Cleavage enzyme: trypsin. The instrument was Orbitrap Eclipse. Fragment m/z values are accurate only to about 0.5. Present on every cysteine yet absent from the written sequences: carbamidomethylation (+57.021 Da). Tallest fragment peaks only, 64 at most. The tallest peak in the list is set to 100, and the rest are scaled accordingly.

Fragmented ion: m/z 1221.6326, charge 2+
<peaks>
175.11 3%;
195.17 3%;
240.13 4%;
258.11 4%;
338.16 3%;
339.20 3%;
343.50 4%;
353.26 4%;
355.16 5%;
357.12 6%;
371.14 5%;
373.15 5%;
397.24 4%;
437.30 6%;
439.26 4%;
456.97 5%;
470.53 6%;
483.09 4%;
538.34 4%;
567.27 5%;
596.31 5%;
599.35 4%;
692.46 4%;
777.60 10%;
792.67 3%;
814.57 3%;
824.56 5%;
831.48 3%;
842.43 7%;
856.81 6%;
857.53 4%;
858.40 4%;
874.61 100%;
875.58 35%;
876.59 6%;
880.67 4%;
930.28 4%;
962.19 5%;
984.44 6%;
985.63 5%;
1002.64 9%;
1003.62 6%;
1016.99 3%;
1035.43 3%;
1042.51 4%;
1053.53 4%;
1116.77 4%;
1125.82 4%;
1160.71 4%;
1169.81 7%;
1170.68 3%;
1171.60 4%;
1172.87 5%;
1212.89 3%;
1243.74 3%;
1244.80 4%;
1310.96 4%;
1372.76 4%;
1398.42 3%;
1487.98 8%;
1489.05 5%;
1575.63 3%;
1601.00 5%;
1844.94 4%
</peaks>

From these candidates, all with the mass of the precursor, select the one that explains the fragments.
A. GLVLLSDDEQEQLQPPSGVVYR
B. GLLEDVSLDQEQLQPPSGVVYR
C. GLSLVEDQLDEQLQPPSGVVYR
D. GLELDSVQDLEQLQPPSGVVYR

It is C, GLSLVEDQLDEQLQPPSGVVYR.

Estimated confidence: 99%
Ion assignments: 874.61: y8, 875.58: y8 isotope, 777.60: y7, 1002.64: y9, 1487.98: y13, 842.43: b8, 1003.62: y9 isotope, 470.53: b5, 437.30: y3, 371.14: b4, 1489.05: y13 isotope, 824.56: b8-H2O, 1601.00: y14, 1372.76: y12, 1053.53: b10-NH3, 258.11: b3, 1042.51: a10, 240.13: b3-H2O, 857.53: y8-NH3, 599.35: b6, 353.26: b4-H2O, 338.16: y2, 1212.89: precursor-H2O++, 814.57: a8, 1243.74: y11, 175.11: y1